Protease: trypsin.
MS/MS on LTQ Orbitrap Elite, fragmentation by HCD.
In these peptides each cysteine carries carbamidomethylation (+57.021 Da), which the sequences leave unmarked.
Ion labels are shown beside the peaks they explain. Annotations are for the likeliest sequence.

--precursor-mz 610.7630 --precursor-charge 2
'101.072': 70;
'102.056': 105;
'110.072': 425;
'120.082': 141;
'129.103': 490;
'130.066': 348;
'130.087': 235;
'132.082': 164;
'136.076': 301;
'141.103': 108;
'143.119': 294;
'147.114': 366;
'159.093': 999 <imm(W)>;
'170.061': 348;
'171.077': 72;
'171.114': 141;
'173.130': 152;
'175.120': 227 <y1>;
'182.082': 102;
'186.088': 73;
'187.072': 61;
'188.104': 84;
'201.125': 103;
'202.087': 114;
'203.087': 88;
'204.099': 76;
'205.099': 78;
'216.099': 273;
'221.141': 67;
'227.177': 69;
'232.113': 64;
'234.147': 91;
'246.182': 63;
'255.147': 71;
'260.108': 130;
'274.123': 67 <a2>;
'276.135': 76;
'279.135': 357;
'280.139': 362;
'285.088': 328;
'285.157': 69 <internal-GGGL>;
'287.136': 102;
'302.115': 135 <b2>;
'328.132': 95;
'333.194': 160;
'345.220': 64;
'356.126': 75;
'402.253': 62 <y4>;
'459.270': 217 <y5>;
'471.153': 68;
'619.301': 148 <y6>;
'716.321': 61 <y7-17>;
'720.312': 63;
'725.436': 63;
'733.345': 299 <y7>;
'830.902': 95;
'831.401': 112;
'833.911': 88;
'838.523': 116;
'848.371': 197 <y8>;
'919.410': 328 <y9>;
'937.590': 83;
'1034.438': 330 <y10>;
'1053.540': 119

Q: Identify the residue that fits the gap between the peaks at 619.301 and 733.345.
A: The gap equals 114.044 and corresponds to asparagine (N), which has a residue mass of 114.043.

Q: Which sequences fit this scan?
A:
- WDADNCGGGLR (prob. 99%)

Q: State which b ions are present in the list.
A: b2.

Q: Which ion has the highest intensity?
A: Peak m/z 159.093 -> imm(W): the immonium ion of tryptophan.

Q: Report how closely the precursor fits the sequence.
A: A theoretical m/z of 610.7593 puts the error at +6.1 ppm.

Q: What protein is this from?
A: Mannan endo-1,6-alpha-mannosidase DFG5 (DFG5, Q5ACZ2), residues 159 to 169.